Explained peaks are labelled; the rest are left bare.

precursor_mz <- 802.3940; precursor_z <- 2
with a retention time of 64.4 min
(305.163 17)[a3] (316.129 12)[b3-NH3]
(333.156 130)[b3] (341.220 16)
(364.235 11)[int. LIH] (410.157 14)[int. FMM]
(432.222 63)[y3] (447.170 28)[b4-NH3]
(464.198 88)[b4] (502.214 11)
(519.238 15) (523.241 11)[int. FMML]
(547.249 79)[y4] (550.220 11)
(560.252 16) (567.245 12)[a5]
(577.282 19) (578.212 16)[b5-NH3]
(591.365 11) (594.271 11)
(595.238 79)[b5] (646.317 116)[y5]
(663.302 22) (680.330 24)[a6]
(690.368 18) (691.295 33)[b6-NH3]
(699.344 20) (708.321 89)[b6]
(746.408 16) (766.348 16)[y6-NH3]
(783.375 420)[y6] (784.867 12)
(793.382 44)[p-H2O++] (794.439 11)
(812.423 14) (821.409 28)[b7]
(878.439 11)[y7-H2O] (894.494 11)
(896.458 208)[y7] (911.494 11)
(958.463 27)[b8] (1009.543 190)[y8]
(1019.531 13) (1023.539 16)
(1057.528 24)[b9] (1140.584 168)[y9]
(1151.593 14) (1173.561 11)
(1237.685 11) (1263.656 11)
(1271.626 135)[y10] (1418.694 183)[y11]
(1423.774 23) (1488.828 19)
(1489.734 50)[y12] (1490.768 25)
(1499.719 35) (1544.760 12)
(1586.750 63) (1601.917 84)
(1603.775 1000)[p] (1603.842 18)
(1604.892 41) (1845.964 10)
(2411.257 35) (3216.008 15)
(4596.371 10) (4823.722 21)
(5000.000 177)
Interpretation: NAFMMLIHVDQER, very high
Modified residues: none
Molecular formula: C69H110N20O20S2
Theoretical neutral mass: 1602.7647 Da
Order not shown by the fragments: Q11-R13

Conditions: The sample material stems from Adineta vaga. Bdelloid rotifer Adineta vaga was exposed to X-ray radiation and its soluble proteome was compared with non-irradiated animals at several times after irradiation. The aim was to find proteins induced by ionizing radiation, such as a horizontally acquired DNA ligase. Recorded for this sample: material: whole animal soluble protein extract. Digestion of the proteins employed trypsin. The mass spectrometer was timsTOF Pro.